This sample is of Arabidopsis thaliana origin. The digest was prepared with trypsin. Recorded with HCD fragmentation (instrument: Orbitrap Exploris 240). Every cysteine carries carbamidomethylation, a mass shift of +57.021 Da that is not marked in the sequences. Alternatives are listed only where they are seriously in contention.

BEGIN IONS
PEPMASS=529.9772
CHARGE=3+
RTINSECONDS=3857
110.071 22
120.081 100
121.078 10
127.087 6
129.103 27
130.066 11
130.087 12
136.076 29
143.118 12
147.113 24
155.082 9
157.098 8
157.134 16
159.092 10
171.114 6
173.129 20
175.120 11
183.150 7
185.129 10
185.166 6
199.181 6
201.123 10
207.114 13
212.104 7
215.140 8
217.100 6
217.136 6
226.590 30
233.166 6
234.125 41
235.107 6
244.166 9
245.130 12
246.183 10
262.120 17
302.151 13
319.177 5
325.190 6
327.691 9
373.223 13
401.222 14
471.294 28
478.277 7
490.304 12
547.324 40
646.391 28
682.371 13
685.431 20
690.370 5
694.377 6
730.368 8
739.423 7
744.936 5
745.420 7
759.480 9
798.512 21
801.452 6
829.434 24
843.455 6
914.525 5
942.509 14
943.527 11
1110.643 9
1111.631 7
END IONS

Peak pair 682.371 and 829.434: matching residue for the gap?
Peak-to-peak difference 147.063; matches phenylalanine (F), residue mass 147.068.

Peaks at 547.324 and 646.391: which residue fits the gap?
A gap of 99.067 fits valine (V), residue mass 99.068.

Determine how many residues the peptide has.
Number of residues: 15.

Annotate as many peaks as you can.
147.113: y1 +K, 246.183: y2 +V, 490.304: y4 +PF, 547.324: y5 +G, 646.391: y6 +V, 759.480: y7 +L, 1110.643: y10 +GFF, 744.936: y14 2+, 157.098: b2 +VG, 478.277: b5 +LAH, 682.371: b7 +GF, 829.434: b8 +F, 942.509: b9 +L, 130.087: y1-NH3, 129.103: a2, 914.525: a9, 127.087: int. GP-CO, 143.118: int. GL-CO, 155.082: int. GP, 157.134: int. LA-CO, 171.114: int. GL, 185.129: int. LA, 217.136: int. PF-CO, 245.130: int. PF, 302.151: int. GPF, 401.222: int. VGPF, 110.071: immonium H, 120.081: immonium F

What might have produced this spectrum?
VGLAHGFFLVGPFVK [0.99]

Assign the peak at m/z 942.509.
m/z 942.509 is b9: the first 9 residues (VGLAHGFFL), charge 1+.